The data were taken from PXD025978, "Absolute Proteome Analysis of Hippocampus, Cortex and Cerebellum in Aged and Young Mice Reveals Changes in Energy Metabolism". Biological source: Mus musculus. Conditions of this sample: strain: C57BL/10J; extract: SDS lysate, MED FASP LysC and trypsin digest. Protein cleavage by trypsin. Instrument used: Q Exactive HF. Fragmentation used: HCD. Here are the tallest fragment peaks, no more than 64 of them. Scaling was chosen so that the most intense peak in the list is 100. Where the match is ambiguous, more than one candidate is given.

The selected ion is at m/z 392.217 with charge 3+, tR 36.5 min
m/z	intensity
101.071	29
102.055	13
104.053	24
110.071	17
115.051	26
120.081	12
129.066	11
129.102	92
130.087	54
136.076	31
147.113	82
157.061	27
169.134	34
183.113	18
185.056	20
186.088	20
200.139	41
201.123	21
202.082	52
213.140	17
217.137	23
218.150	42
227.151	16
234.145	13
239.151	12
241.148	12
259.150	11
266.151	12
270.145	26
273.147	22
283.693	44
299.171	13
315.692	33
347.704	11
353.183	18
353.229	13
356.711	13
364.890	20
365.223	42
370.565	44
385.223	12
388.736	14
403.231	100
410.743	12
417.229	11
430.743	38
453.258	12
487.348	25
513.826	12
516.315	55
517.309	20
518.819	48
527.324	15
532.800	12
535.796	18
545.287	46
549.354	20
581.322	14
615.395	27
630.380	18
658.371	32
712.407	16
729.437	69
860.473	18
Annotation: y1-H2O (129.10), y1 (147.11), y6 (729.44), y1-NH3 (130.09), b2 (202.08), y6^2 (365.22), y3-NH3^2 (200.14), y7^2 (430.74), imm Q (101.07), y5 (615.40), imm M (104.05), b2-NH3 (185.06), y7 (860.47), y9-NH3^2 (535.80), y6-NH3 (712.41), y6-NH3^2 (356.71)
Best candidate: SNLMNQARLK
Est. probability: 99%
Modified residues: none
Chemical formula: C48H87N17O15S
Calculated mass: 1173.6288 Da
Share of listed intensity explained: 36%
Bonds covered: 5 of 9
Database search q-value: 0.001
Precursor neutral mass: 1173.629 Da
Cleavage: one end was not made by the enzyme
Order taken from the database: S1-N2, Q6-L9